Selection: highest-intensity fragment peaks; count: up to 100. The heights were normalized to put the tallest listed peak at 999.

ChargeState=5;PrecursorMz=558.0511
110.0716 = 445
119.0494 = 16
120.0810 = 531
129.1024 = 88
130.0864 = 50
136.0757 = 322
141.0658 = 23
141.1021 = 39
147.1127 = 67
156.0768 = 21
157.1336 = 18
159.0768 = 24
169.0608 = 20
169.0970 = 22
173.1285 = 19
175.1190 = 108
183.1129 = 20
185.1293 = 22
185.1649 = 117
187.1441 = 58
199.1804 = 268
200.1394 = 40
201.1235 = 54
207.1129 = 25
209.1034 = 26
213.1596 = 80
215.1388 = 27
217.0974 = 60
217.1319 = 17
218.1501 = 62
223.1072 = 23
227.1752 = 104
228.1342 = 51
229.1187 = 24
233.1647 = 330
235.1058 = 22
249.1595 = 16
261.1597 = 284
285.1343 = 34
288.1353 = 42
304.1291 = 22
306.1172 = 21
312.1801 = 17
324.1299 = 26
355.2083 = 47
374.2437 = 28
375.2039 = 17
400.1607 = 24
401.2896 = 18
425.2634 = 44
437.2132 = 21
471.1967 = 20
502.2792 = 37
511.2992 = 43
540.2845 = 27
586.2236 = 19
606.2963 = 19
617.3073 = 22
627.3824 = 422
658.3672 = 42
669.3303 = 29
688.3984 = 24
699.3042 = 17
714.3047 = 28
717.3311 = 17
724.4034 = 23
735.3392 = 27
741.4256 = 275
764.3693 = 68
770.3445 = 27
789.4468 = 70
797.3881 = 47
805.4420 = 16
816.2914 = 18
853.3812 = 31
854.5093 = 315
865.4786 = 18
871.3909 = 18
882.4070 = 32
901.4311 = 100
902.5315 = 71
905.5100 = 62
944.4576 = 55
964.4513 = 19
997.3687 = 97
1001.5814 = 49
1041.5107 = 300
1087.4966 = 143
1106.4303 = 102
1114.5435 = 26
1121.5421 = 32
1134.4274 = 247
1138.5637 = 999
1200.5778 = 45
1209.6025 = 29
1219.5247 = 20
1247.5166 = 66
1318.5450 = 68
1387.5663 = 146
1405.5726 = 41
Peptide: EGYDHSYYHIASYIGEHFDFHAK (confidence 90%)
PTMs: none | Chemical formula: C130H168N32O38 | Precursor mass error: -0.2 ppm | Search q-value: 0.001 | Observed mass: 2785.219 Da | Order not shown by the fragments: E1-Y13, G15-E16
Peak assignments: 120.0810 (imm(F)), 110.0716 (imm(H)), 136.0757 (imm(Y)), 1134.4274 (b9-H2O), 1087.4966 (y9), 901.4311 (y7), 997.3687 (b8-H2O), 129.1024 (y1-H2O), 1318.5450 (b11-H2O), 764.3693 (y6), 147.1127 (y1), 1247.5166 (b10-H2O), 218.1501 (y2), 201.1235 (y2-NH3), 130.0864 (y1-NH3), 355.2083 (y3), 1200.5778 (y10), 1405.5726 (b12-H2O), 200.1394 (y2-H2O), 502.2792 (y4), 324.1299 (int(GEH)), 159.0768 (a2), 400.1607 (int(HFD)), 617.3073 (y5), 306.1172 (int(GEH-H2O)), 437.2132 (int(IGEH)), 169.0608 (b2-H2O), 471.1967 (int(GEHF)), 717.3311 (y12-NH3++)

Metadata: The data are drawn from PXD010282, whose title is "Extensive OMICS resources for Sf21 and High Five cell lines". Species listed for the study: Spodoptera frugiperda and Trichoplusia ni. Conditions of this sample: strain: Sf21; material: cells; extract: tryptic peptides, high pH reversed-phase prefractionated; method: MaxQuant Andromeda peak list, HCD FTMS. Digestion enzyme: trypsin. Fragment peaks have been charge-reduced to 1+ wherever their charge could be determined.